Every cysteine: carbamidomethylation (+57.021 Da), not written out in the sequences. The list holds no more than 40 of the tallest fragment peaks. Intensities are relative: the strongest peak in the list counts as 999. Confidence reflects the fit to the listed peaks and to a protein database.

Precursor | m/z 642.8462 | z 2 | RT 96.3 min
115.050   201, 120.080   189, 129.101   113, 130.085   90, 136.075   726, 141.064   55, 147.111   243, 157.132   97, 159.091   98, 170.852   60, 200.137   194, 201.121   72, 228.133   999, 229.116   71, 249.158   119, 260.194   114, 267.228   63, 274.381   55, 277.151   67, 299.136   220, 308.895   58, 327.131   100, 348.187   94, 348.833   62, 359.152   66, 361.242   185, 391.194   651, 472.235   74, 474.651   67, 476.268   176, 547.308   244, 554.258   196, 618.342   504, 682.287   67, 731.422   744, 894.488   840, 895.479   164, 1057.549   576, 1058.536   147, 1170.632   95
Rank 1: [+43.0058]-AIYYLAADTIK, very likely
Elemental formula: C60H93N13O18
Precursor error: +1.3 ppm
Fragment ions:
115.050   201 "b1+", 120.080   189 "?", 129.101   113 "y1-H2O+", 130.085   90 "y1-NH3+", 136.075   726 "Y immonium", 141.064   55 "?", 147.111   243 "y1+", 157.132   97 "?", 159.091   98 "?", 170.852   60 "?", 200.137   194 "a2+", 201.121   72 "?", 228.133   999 "b2+", 229.116   71 "?", 249.158   119 "internal IY-CO", 260.194   114 "y2+", 267.228   63 "?", 274.381   55 "?", 277.151   67 "internal IY", 299.136   220 "internal YY-CO", 308.895   58 "?", 327.131   100 "internal YY", 348.187   94 "internal YLA", 348.833   62 "?", 359.152   66 "internal AADT", 361.242   185 "y3+", 391.194   651 "b3+", 472.235   74 "?", 474.651   67 "?", 476.268   176 "y4+", 547.308   244 "y5+", 554.258   196 "b4+", 618.342   504 "y6+", 682.287   67 "?", 731.422   744 "y7+", 894.488   840 "y8+", 895.479   164 "?", 1057.549   576 "y9+", 1058.536   147 "?", 1170.632   95 "y10+"

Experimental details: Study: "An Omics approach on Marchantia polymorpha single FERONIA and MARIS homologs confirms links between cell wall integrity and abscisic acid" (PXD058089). This one is from Marchantia polymorpha. Conditions of this sample: run type: fraction series; material: thallus with rhizoids; pooled conditions: Tak-1, Tak-2, Mpfer-1, Mpmri-1; extract: strong cation exchange fractionation; fraction: SCX fraction 5. The peptides come from proteins digested with trypsin. The fragmentation method was HCD, and the measurements were made on Q Exactive Plus.